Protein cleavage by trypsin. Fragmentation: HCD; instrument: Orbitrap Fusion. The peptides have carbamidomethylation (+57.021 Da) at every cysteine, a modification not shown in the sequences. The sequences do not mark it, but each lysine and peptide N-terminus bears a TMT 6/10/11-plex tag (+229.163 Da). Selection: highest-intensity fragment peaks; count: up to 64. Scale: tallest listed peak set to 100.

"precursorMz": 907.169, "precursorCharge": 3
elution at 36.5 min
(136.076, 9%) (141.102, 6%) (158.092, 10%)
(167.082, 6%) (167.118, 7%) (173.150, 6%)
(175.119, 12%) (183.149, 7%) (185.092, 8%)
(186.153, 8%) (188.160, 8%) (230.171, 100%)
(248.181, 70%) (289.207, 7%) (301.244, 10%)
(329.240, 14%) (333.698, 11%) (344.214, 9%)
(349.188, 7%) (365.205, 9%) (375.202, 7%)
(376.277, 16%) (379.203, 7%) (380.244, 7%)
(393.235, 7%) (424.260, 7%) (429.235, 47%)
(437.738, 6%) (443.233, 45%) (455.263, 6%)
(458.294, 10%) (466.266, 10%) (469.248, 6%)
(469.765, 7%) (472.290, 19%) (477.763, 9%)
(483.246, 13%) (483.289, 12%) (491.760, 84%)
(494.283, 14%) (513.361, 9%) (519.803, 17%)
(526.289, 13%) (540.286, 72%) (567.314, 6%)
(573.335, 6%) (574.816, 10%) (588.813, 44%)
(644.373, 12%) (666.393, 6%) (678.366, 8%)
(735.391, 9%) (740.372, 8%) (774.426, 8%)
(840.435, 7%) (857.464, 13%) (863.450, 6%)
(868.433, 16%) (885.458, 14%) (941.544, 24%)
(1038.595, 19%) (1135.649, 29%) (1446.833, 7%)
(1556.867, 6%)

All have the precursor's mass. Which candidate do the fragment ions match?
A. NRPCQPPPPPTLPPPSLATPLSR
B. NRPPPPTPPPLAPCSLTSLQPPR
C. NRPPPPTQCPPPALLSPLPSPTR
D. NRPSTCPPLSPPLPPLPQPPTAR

A, that is, NRPCQPPPPPTLPPPSLATPLSR. The matched b and y ions number 16 for A, 2 for B, 2 for C and 2 for D.

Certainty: very strong, 99%
Annotated peaks: [(158.092, "y1-NH3"), (167.082, "int PS-H2O"), (175.119, "y1"), (185.092, "int PS"), (230.171, "whole tag"), (344.214, "b1"), (379.203, "b4++"), (443.233, "b5++"), (455.263, "y4-NH3"), (466.266, "int PPSLA"), (472.290, "y4"), (483.246, "b6-NH3++"), (483.289, "b2-NH3"), (491.760, "b6++"), (519.803, "y10++"), (540.286, "b7++"), (567.314, "int PPSLAT"), (573.335, "y5"), (588.813, "b8++"), (644.373, "y6"), (666.393, "y13-H2O++"), (740.372, "b4-NH3"), (857.464, "a5"), (868.433, "b5-NH3"), (885.458, "b5"), (941.544, "y9"), (1038.595, "y10"), (1135.649, "y11"), (1446.833, "y14")]